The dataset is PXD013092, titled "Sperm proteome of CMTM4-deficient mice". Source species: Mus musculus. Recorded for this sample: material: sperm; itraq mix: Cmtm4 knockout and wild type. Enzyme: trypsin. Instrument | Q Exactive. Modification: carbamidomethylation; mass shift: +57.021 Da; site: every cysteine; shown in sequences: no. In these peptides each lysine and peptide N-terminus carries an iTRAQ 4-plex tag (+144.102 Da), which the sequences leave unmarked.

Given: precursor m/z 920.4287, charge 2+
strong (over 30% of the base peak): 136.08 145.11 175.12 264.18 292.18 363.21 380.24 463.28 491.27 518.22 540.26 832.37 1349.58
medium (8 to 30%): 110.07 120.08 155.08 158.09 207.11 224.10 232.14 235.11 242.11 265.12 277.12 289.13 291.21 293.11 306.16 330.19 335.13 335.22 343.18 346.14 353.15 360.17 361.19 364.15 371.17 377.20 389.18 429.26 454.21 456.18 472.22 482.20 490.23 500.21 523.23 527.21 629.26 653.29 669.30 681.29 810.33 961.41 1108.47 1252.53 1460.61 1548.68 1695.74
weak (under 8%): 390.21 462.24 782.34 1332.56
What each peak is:
175.12	y1+ +R
306.16	y2+ +M
377.20	y3+ +A
540.26	y4+ +Y
669.30	y5+ +E
832.37	y6+ +Y
961.41	y7+ +E
1108.47	y8+ +F
1252.53	y10+ +GS
1349.58	y11+ +P
1548.68	y13+ +AQ
292.18	b1+ +F
363.21	b2+ +A
491.27	b3+ +Q
158.09	y1-NH3+
289.13	y2-NH3+
360.17	y3-NH3+
523.23	y4-NH3+
1332.56	y11-NH3+
1460.61	y12-NH3+
264.18	a1+
335.22	a2+
463.28	a3+
155.08	internal PG
207.11	internal SF-CO
224.10	internal PGS-H2O
235.11	internal SF
242.11	internal PGS
265.12	internal EY-CO
277.12	internal FE
293.11	internal EY
346.14	internal SFE-H2O
364.15	internal SFE
389.18	internal PGSF
456.18	internal YEY
518.22	internal PGSFE
527.21	internal SFEY
681.29	internal PGSFEY
120.08	immonium F
136.08	immonium Y
145.11	intact tag
Peptide candidates:
1. FAQPGSFEYEYAMR (99%)
Modifications: only the fixed ones | Theoretical neutral mass: 1838.8420 Da | Mass error: +0.5 ppm | Share of listed intensity explained: 78% | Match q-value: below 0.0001 | From protein: Non-POU domain-containing octamer-binding protein (Nono, Q99K48) | Location: 259-272 | Neutral mass: 1838.843 Da | Order taken from the database: G5-S6